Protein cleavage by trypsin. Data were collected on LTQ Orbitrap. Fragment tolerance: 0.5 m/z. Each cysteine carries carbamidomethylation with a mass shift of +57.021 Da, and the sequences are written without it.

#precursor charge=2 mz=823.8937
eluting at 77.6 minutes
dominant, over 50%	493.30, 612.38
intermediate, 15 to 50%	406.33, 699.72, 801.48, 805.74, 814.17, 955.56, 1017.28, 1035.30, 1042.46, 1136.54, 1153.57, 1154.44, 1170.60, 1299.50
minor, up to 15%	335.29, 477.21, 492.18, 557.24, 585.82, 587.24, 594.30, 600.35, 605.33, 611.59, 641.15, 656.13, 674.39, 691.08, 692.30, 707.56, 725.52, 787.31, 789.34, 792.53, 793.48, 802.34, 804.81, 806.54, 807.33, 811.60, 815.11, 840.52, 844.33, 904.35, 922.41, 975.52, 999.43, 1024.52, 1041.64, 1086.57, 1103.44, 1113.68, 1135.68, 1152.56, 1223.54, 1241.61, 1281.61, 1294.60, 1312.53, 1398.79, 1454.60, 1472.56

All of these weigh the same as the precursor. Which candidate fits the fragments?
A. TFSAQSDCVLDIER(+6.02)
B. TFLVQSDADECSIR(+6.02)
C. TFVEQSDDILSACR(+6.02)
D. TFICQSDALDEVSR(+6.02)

Option C, TFVEQSDDILSACR(+6.02). Looking at matched b and y ions, we get 4 for A, 2 for B, 16 for C and 3 for D.

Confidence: 0.99
Explained peaks: 477.21 [b4], 585.82 [y10++], 587.24 [b5-H2O], 594.30 [y5-H2O], 605.33 [b5], 612.38 [y5], 674.39 [b6-H2O], 691.08 [y12-H2O++], 699.72 [y12++], 707.56 [y6-H2O], 725.52 [y6], 789.34 [b7-H2O], 807.33 [b7], 840.52 [y7], 904.35 [b8-H2O], 922.41 [b8], 955.56 [y8], 1024.52 [y9-H2O], 1035.30 [b9], 1042.46 [y9], 1152.56 [y10-H2O], 1153.57 [y10-NH3], 1170.60 [y10], 1281.61 [y11-H2O], 1299.50 [y11], 1398.79 [y12]